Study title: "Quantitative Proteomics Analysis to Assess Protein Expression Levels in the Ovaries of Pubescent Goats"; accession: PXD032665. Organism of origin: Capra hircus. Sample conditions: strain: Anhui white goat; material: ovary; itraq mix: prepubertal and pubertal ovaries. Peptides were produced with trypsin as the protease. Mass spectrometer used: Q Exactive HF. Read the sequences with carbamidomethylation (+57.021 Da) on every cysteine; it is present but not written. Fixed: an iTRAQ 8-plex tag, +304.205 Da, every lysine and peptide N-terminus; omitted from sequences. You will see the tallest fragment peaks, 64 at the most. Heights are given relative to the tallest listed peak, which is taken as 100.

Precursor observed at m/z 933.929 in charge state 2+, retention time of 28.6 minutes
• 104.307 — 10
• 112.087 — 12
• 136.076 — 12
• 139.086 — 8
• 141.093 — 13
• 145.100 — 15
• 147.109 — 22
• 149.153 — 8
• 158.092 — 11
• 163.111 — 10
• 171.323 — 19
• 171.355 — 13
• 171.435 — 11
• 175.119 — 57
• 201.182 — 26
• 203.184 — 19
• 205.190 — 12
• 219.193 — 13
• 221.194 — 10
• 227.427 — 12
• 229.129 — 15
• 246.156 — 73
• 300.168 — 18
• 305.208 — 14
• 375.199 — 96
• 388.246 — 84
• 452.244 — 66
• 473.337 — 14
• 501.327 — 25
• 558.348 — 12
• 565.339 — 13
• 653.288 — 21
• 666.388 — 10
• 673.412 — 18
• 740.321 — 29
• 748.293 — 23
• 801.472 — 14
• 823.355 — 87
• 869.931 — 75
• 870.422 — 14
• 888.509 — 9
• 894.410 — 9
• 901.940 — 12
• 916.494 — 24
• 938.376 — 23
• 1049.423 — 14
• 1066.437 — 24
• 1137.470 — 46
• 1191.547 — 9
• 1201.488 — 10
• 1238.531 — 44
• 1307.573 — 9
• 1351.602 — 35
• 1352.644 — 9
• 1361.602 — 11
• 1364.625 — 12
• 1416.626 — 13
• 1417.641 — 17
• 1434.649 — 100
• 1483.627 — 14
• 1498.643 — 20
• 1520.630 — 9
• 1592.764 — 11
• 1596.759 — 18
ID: M[+15.9949]LTAQDM[+15.9949]SYDEAR
Chance of being right: 99%
Chemical formula: C69[13C]7H123N20[15N]O29S2; Matched intensity: 39%; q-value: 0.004; Protein's organism: Capra hircus; Observed mass: 1865.843 Da; Residues whose order the peaks leave open: A4-M7, Y9-D10
Fragment annotation:
• 104.307 — 10 ?
• 112.087 — 12 R-NH3 immonium
• 136.076 — 12 Y immonium
• 139.086 — 8 ?
• 141.093 — 13 ?
• 145.100 — 15 ?
• 147.109 — 22 ?
• 149.153 — 8 ?
• 158.092 — 11 y1-NH3
• 163.111 — 10 ?
• 171.323 — 19 ?
• 171.355 — 13 ?
• 171.435 — 11 ?
• 175.119 — 57 y1
• 201.182 — 26 ?
• 203.184 — 19 ?
• 205.190 — 12 ?
• 219.193 — 13 ?
• 221.194 — 10 ?
• 227.427 — 12 ?
• 229.129 — 15 y2-NH3
• 246.156 — 73 y2
• 300.168 — 18 ?
• 305.208 — 14 ?
• 375.199 — 96 y3
• 388.246 — 84 ?
• 452.244 — 66 b1
• 473.337 — 14 ?
• 501.327 — 25 ?
• 558.348 — 12 ?
• 565.339 — 13 b2
• 653.288 — 21 y5
• 666.388 — 10 b3
• 673.412 — 18 ?
• 740.321 — 29 y6
• 748.293 — 23 ?
• 801.472 — 14 b5-CH4SO
• 823.355 — 87 y7-CH4SO
• 869.931 — 75 ?
• 870.422 — 14 ?
• 888.509 — 9 ?
• 894.410 — 9 ?
• 901.940 — 12 ?
• 916.494 — 24 ?
• 938.376 — 23 ?
• 1049.423 — 14 ?
• 1066.437 — 24 y9-CH4SO
• 1137.470 — 46 ?
• 1191.547 — 9 ?
• 1201.488 — 10 y10
• 1238.531 — 44 y11-CH4SO
• 1307.573 — 9 ?
• 1351.602 — 35 ?
• 1352.644 — 9 ?
• 1361.602 — 11 ?
• 1364.625 — 12 ?
• 1416.626 — 13 ?
• 1417.641 — 17 ?
• 1434.649 — 100 ?
• 1483.627 — 14 ?
• 1498.643 — 20 ?
• 1520.630 — 9 ?
• 1592.764 — 11 ?
• 1596.759 — 18 ?